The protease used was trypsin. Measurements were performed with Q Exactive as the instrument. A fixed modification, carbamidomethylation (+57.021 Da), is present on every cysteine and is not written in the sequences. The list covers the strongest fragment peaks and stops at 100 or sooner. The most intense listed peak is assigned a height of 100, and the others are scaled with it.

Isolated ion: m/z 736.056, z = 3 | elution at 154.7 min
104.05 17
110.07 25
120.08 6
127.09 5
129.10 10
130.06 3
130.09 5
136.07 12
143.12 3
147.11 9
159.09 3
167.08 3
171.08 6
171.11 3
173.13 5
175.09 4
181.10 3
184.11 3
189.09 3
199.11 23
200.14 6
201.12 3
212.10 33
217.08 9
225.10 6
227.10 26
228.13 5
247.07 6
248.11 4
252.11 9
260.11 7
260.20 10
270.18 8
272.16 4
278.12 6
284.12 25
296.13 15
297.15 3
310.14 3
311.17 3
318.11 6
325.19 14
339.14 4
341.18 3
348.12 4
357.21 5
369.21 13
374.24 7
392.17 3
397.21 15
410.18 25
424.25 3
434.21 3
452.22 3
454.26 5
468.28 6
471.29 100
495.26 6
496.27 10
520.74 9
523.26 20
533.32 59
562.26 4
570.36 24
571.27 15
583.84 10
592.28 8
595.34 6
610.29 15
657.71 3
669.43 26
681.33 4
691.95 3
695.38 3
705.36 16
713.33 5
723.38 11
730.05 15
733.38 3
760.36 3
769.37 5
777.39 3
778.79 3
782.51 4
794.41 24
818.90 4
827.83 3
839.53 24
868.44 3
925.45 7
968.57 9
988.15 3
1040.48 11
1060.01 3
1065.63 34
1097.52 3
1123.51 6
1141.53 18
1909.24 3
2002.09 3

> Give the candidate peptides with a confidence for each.
ASHNISIAMDTPEGLVVPNIK (prob. 99%)

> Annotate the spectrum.
y1	147.11
y2	260.20
y3	374.24
y4	471.29
y5	570.36
y6	669.43
y7	782.51
y8	839.53
y9	968.57
y10	1065.63
y10++	533.32
y11++	583.84
b3	296.13
b4	410.18
b5	523.26
b6	610.29
b7	723.38
b8	794.41
b9	925.45
b10	1040.48
b10++	520.74
b11	1141.53
b11++	571.27
b15++	769.37
b16++	818.90
b17++	868.44
y1-H2O	129.10
y1-NH3	130.09
y3-NH3	357.21
y4-NH3	454.26
y14-H2O++	733.38
b3-H2O	278.12
b4-H2O	392.17
b6-H2O	592.28
b7-H2O	705.36
b8-NH3	777.39
b11-H2O	1123.51
b11-H2O++	562.26
b15-H2O++	760.36
a5	495.26
a7	695.38
p-H2O+++	730.05
internal-GL-CO	143.12
internal-GL	171.11
internal-IS-CO	173.13
internal-TP-H2O	181.10
internal-PN-CO	184.11
internal-DT-CO	189.09
internal-TP	199.11
internal-NI-CO	200.14
internal-IS	201.12
internal-PN	212.10
internal-DT	217.08
internal-SH	225.10
internal-PE	227.10
internal-NI	228.13
internal-MD	247.07
internal-HN	252.11
internal-GLV	270.18
internal-SIA	272.16
internal-PEG	284.12
internal-VPN	311.17
internal-AMD	318.11
internal-PNI	325.19
internal-SHN	339.14
internal-MDT	348.12
internal-PEGL	397.21
internal-VPNI	424.25
internal-SHNI	452.22
internal-PEGLV	496.27
internal-PEGLVV	595.34
imm M	104.05
imm H	110.07

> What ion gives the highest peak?
The signal at m/z 471.29 is annotated y4: the last 4 residues (PNIK), charge 1+.

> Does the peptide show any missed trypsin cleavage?
Missed cleavages: none.

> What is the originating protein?
Dihydrolipoamide acetyltransferase component of pyruvate dehydrogenase complex (bma-dbt-1, A0A158Q1K0), residues 295 to 315 (shared; other genes: 1).